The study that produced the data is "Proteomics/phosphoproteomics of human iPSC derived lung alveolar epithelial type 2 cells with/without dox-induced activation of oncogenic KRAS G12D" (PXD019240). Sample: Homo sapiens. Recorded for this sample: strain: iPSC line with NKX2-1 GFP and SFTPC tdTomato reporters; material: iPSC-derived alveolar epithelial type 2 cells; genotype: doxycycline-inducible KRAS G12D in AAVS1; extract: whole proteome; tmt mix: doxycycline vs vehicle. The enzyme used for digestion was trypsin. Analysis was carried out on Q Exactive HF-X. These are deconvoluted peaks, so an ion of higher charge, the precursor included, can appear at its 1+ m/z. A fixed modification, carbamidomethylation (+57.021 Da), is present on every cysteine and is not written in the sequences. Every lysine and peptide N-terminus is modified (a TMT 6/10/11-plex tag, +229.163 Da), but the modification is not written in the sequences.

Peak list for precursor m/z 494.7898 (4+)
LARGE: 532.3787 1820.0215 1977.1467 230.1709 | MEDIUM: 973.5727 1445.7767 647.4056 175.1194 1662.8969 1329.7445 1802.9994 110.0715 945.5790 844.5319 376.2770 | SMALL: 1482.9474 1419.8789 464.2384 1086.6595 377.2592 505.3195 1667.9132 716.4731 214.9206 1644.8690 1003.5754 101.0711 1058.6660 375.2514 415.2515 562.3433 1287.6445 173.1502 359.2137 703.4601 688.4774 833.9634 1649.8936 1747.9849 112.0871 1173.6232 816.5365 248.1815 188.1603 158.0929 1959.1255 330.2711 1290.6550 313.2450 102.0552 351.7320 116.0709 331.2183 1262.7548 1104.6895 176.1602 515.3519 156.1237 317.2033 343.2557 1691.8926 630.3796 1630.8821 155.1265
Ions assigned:
101.0711 → Imm-Q
102.0552 → Imm-E
112.0871 → Imm-R-NH3
158.0929 → y1-NH3
175.1194 → y1
230.1709 → tag ion
331.2183 → a1
359.2137 → b1
515.3519 → y2-NH3
532.3787 → y2
630.3796 → y3-NH3
647.4056 → y3
688.4774 → a2
716.4731 → b2
816.5365 → a3
844.5319 → b3
945.5790 → a4
973.5727 → b4
1003.5754 → y6
1058.6660 → a5
1086.6595 → b5
1329.7445 → b7
Candidate: EKQELQDDKR
Probability correct: 0.99
Next best: nothing close
Molecular formula: C76[13C]12H149N20[15N]3O27; Mass error: -0.3 ppm; Matched intensity: 46%; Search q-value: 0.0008; Species: Homo sapiens; Precursor neutral mass: 1975.130 Da; Order not shown by the fragments: Q6-D7